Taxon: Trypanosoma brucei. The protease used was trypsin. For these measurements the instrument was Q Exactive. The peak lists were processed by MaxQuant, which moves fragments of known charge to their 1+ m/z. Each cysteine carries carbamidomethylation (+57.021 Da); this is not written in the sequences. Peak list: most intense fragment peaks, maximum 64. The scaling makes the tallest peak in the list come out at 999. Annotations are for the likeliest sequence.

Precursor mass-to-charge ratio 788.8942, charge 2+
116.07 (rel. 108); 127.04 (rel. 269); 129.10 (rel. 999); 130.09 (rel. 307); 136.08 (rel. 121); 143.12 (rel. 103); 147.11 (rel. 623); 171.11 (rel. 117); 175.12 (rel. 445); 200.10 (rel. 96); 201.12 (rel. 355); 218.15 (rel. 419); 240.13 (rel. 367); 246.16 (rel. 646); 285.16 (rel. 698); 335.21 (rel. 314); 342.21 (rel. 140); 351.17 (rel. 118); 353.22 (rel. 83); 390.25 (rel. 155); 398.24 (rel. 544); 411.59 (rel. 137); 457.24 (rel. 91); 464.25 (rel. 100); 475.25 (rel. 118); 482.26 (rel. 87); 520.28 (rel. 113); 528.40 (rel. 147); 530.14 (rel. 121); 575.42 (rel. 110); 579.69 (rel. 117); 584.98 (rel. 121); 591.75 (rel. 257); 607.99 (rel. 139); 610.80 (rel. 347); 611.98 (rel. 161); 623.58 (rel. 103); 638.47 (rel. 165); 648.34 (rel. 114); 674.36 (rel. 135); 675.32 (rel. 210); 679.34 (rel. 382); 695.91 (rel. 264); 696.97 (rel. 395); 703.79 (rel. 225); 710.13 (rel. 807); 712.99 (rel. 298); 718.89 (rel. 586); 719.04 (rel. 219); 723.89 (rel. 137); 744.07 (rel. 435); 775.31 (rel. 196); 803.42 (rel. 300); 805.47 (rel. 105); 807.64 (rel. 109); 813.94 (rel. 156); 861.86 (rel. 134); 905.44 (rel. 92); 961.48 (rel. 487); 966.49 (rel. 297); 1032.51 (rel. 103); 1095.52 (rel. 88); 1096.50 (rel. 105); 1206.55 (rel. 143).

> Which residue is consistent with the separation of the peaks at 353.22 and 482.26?
gap=129.04; residue=glutamate (E); residue mass=129.04

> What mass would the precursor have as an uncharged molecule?
Neutral mass: 1575.774 Da; formula: (m/z − 1.00728) × 2.

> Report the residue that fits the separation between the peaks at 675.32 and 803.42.
Gap: 128.10 | Match: lysine (K) | Residue mass: 128.09

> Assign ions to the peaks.
147.11 → y1 +K
218.15 → y2 +A
475.25 → y4 +QE
675.32 → y6 +AE
803.42 → y7 +K
966.49 → y8 +Y
1095.52 → y9 +E
240.13 → b2 +(-17.03)-QK
353.22 → b3 +L
482.26 → b4 +E
129.10 → y1-H2O
130.09 → y1-NH3
201.12 → y2-NH3
457.24 → y4-H2O
1206.55 → y10-H2O
335.21 → b3-H2O
464.25 → b4-H2O
136.08 → Y immonium

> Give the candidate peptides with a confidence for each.
1. (-17.03)-QKLEEYKAEQEAK (firm, 99%)

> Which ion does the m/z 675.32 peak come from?
m/z 675.32 is labelled y6, which refers to the last 6 residues (AEQEAK), charge 1+.

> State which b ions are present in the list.
b2, b3 and b4.

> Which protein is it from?
Uncharacterized protein (Tb10.70.6570, Q38C95), residues 497 to 509.